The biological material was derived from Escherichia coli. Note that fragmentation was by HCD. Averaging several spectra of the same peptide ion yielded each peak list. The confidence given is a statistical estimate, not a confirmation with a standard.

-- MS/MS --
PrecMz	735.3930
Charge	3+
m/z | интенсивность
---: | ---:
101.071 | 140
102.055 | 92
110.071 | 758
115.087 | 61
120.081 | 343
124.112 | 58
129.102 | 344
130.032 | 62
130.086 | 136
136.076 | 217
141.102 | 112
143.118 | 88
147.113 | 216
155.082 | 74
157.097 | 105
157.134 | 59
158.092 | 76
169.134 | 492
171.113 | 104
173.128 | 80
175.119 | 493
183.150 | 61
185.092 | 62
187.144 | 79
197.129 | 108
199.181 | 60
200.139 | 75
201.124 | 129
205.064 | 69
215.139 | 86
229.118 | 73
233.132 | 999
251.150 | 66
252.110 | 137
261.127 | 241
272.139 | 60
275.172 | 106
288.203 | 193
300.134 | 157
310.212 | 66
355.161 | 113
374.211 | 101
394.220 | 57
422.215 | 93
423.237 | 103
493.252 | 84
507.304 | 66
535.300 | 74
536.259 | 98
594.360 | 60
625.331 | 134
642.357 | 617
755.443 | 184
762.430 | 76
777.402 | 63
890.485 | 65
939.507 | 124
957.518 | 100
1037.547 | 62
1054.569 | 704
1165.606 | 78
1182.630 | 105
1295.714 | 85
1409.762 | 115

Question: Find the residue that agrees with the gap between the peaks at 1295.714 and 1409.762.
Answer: The spacing comes out at 114.048. That corresponds to asparagine (N), residue mass 114.043.

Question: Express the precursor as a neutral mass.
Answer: 2203.157 Da, which is the difference m/z − 1.00728 multiplied by 3.

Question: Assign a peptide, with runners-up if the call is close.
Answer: {"MI(ox)IGNIHNLQPW(ox)LPQELR": "firm, 98%"}

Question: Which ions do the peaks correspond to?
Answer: 233.132 is a2+, 110.071 is H immonium, 1054.569 is y8+, 642.357 is y5+, 175.119 is y1+, 261.127 is b2+, 288.203 is y2+, 755.443 is y6+, 300.134 is int. PW(ox), 101.071 is Q immonium, 252.110 is int. HN, 625.331 is y5-NH3+, 939.507 is y7-H2O+, 1409.762 is y11+, 355.161 is int. PQE, 1182.630 is y9+, 171.113 is int. IG, 374.211 is b3+, 957.518 is y7+, 422.215 is int. GNIH, 102.055 is E immonium, 143.118 is int. IG-CO, 1295.714 is y10+, 493.252 is int. HNLQ, 1165.606 is y9-NH3+, 158.092 is y1-NH3+, 251.150 is int. IH, 777.402 is b7-H2O+, 1037.547 is y8-NH3+, 272.139 is int. PW(ox)-CO

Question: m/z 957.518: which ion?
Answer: The ion y7+ accounts for m/z 957.518: the last 7 residues (WLPQELR), charge 1+.

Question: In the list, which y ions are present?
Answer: y1, y2, y5, y6, y7, y8, y9, y10 and y11.

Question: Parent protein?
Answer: Toxin-antitoxin biofilm protein TabA (tabA, P0AF96), residues 1 to 18.